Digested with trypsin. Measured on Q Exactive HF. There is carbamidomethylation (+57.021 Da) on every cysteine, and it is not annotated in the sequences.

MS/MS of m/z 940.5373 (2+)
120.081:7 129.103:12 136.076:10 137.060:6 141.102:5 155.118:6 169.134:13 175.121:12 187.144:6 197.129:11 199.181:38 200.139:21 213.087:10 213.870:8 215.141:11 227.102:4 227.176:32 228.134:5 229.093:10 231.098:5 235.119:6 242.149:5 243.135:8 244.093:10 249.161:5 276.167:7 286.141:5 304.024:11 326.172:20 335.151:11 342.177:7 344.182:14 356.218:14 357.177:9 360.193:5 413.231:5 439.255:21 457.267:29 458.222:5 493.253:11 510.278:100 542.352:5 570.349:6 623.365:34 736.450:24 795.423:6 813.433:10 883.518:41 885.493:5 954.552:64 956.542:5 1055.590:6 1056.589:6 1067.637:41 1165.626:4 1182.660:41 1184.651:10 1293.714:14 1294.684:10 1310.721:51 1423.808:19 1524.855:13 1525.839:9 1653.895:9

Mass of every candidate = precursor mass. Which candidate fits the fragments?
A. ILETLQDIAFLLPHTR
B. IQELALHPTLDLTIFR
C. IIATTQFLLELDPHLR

Choice A (ILETLQDIAFLLPHTR).

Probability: 99%
Peak assignments: 120.081 -> Imm-F | 175.121 -> y1 | 187.144 -> TL-CO internal | 197.129 -> TL-H2O internal | 199.181 -> a2 | 213.087 -> ET-H2O internal | 215.141 -> TL internal | 227.176 -> b2 | 231.098 -> ET internal | 235.119 -> PH internal | 242.149 -> LQ internal | 243.135 -> LE internal | 244.093 -> QD internal | 276.167 -> y2 | 326.172 -> LET-H2O internal | 344.182 -> LET internal | 356.218 -> b3 | 357.177 -> LQD internal | 439.255 -> b4-H2O | 457.267 -> b4 | 458.222 -> TLQD internal | 493.253 -> y4-NH3 | 510.278 -> y4 | 542.352 -> a5 | 570.349 -> b5 | 623.365 -> y5 | 736.450 -> y6 | 795.423 -> b7-H2O | 813.433 -> b7 | 883.518 -> y7 | 954.552 -> y8 | 1067.637 -> y9 | 1182.660 -> y10 | 1310.721 -> y11 | 1423.808 -> y12 | 1524.855 -> y13 | 1653.895 -> y14